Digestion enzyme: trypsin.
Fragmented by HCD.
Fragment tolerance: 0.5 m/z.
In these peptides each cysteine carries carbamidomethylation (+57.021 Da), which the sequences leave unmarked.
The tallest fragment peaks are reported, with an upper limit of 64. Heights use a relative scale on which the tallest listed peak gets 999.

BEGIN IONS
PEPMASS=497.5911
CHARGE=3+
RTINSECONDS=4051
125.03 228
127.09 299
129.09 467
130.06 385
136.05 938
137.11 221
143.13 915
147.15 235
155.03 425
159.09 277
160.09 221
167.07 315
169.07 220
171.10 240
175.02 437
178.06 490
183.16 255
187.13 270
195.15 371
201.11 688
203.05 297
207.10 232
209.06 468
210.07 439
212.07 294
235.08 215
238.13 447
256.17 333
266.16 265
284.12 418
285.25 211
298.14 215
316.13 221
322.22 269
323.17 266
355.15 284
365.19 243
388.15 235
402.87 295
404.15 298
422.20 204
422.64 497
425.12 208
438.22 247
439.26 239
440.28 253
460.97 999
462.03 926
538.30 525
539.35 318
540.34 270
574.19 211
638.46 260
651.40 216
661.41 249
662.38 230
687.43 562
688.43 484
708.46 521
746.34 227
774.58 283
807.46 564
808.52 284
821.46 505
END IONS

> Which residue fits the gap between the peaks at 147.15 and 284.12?
The step is 136.97; histidine (H) has residue mass 137.06 and matches it.

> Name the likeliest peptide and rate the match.
PGTLSDLSDLHAHK, probability 0.99

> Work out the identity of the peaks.
a2 127.09
y1-H2O 129.09
y1 147.15
b2 155.03
b3 256.17
y2-H2O 266.16
y2 284.12
y3 355.15
y7++ 404.15
b5-H2O 438.22
y8++ 460.97
y7 807.46
y7 M+1 808.52

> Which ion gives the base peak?
That peak, m/z 460.97, is y8++: the last 8 residues (LSDLHAHK), charge 2+.

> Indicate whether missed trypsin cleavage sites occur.
Missed cleavages: none.